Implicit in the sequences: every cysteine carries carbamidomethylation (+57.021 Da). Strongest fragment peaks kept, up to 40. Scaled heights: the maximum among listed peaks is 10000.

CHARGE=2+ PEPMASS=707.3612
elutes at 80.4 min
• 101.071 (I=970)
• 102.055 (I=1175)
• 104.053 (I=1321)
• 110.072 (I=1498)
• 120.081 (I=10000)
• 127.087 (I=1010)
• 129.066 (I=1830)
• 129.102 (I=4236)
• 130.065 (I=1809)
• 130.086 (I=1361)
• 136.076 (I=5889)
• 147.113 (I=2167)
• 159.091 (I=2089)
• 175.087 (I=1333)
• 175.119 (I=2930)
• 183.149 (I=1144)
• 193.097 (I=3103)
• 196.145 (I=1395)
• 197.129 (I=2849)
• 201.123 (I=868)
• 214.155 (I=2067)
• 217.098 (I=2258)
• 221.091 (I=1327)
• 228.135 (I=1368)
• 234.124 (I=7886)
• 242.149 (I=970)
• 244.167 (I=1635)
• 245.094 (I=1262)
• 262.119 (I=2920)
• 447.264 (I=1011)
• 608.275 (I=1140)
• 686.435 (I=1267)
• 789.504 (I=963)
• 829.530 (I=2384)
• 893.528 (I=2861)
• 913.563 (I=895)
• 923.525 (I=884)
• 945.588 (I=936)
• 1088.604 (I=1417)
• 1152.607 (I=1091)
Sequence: NFSGDPLM[+15.9949]YLLK, probability 90%
Modifications: oxidation on M8
Calculated monoisotopic mass: 1412.7010 Da
Mass error: +4.8 ppm
Intensity explained: 51%
Bond coverage: 3 of 11
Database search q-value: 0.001
From protein: ELMO domain-containing protein (DPMN_175949, A0A9D4E635)
Protein positions: 132-143
Species: Dreissena polymorpha
Measured neutral mass: 1412.708 Da
Order taken from the database: N1-F2, S3-D5, P6-L11
Assigned peaks: 104.053 [Imm-M], 120.081 [Imm-F], 129.102 [y(1)-H2O], 130.086 [y(1)-NH3], 136.076 [Imm-Y], 147.113 [y(1)], 234.124 [a(2)], 245.094 [b(2)-NH3], 262.119 [b(2)], 447.264 [y(7)²⁺], 893.528 [y(7)], 1088.604 [y(10)-CH4SO], 1152.607 [y(10)]

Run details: The origin of the sample is Dreissena polymorpha. The peptides come from proteins digested with trypsin. MS/MS acquired on Q Exactive.